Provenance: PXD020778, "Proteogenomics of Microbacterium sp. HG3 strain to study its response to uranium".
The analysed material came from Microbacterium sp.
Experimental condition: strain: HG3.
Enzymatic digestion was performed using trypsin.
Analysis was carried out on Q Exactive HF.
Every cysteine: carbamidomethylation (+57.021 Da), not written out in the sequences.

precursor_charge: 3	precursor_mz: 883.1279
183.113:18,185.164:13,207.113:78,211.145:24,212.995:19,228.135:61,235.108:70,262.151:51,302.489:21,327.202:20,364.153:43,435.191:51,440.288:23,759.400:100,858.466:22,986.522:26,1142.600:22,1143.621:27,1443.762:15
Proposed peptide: SFEAYPSLPLVAGATGVQVPLTADSR as its M+1 isotope
Assignment confidence: medium, 65%
Also possible: something unlisted - very low, 35%
Neutral mass: 2646.362 Da (M+1 peak)
Fragment matches:
262.151	y2
759.400	y7
858.466	y8
986.522	y9
1142.600	y11
235.108	b2
364.153	b3
435.191	b4
207.113	a2
211.145	LP internal
228.135	VQ internal
327.202	VQV internal